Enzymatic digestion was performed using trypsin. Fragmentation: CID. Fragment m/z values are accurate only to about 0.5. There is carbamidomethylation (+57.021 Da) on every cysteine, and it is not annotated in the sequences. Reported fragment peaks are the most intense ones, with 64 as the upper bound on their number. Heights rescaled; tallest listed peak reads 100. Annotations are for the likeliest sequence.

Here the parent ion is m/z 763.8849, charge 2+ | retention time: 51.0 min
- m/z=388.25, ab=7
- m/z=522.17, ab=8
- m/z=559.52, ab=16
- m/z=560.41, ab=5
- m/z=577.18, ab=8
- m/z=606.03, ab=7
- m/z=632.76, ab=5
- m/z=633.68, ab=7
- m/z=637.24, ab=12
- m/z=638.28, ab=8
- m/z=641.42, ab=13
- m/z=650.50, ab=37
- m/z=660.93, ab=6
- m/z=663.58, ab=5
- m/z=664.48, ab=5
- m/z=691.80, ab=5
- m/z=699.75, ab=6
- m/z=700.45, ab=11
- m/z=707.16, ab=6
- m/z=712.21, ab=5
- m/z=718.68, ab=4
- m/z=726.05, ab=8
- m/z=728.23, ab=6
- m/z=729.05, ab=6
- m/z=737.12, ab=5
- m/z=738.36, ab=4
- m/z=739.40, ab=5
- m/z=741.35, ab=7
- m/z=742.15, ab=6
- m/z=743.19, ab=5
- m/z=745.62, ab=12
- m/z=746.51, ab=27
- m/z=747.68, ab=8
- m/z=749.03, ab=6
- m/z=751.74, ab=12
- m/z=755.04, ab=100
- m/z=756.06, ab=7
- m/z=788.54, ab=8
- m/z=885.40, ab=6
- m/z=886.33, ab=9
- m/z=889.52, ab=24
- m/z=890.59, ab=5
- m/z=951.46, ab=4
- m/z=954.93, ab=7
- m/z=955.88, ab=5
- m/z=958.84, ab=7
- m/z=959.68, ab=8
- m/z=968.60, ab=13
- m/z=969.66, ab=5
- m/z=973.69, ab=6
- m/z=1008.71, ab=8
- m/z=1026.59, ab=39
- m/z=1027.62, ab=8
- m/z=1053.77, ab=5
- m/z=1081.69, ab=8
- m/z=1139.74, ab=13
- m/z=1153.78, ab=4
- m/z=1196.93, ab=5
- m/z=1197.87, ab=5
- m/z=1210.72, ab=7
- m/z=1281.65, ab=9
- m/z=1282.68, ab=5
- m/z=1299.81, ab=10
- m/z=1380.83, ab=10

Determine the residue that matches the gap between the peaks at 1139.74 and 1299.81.
The residue mass of cysteine (C) with carbamidomethylation is 160.03, which matches the gap of 160.07.

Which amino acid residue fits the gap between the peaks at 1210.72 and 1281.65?
The match is alanine (A): gap 70.93, residue mass 71.04.

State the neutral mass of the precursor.
Evaluating 2 × (m/z − 1.00728) gives 1525.755 Da.

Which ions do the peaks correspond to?
precursor-H2O^2+ 755.04, y9 1026.59, y11^2+ 650.50, y8 889.52, y5 559.52, b8 968.60, b11^2+ or y11-H2O^2+ 641.42, y10 1139.74, b12 1380.83, y11 1299.81, b11 1281.65, y9 13C 1027.62, b9 1081.69, y9-H2O 1008.71, y7 788.54, b10 1210.72, b3 388.25, y12^2+ 707.16, b6 739.40, b8 13C 969.66, y8 13C 890.59, y5 13C 560.41, b8-NH3 951.46

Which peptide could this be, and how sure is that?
{"NICLHTNDIEAVK": "confident"}